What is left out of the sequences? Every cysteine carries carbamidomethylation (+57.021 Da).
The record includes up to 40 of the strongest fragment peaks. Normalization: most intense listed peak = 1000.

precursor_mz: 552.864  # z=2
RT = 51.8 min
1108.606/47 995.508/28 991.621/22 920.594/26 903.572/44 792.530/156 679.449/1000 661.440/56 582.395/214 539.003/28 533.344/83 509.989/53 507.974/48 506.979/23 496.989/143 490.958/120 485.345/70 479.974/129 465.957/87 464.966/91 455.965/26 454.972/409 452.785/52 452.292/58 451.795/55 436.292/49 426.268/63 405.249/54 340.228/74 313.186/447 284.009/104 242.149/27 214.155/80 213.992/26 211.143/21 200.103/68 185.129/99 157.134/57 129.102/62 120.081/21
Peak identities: y1-H2O (129.102), a2 (157.134), b2 (185.129), AQ internal (200.103), LP internal (211.143), QL-CO internal (214.155), QL internal (242.149), b3 (313.186), y6++ (340.228), LPPP internal (405.249), b4 (426.268), PPIK internal (436.292), y8-NH3++ (452.292), y4 (485.345), PPPIK internal (533.344), y5 (582.395), y6 (679.449), y7 (792.530), y8-NH3 (903.572), y8 (920.594), y9 (991.621)
Suggested sequence: IAQLPPPIKK (very likely, 90%)
Modifications: none | Chemical formula: C53H93N13O12 | Monoisotopic mass: 1103.7067 Da | Bond coverage: 6 of 9 | Protein: U3 small nucleolar RNA-associated protein 4 homolog (UTP4, Q969X6) | Position in protein: 672-681

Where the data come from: Species: Homo sapiens. Fragmentation by HCD.